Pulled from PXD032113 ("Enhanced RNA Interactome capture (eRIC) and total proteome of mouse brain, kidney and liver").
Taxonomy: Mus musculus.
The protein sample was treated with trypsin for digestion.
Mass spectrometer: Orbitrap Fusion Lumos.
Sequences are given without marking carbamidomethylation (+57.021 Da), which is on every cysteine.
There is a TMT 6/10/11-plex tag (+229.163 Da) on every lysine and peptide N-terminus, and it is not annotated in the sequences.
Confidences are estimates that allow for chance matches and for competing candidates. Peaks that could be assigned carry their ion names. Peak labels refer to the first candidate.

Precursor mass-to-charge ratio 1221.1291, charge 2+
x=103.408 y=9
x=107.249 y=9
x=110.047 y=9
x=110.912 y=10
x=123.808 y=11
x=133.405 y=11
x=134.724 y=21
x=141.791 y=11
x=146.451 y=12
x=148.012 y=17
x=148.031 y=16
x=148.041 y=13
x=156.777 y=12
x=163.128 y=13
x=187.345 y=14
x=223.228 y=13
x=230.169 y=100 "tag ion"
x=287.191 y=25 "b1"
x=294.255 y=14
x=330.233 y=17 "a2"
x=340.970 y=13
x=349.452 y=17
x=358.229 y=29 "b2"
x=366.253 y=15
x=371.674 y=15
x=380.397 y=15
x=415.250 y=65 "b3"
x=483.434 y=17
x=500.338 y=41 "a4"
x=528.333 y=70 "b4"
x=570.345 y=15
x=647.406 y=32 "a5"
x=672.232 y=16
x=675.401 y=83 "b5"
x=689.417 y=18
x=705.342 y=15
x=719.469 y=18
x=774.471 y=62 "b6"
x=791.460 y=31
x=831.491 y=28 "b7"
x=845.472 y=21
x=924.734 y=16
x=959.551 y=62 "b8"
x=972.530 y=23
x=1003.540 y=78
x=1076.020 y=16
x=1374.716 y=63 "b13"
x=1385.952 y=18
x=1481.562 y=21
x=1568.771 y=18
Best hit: GAGLFVGQAGTADP(ox)DKFQGM, 65% or GAGLFVGQAGTADPDKFQGM(ox), 25%
From protein: Collagen alpha-1(XVIII) chain (Col18a1, P39061)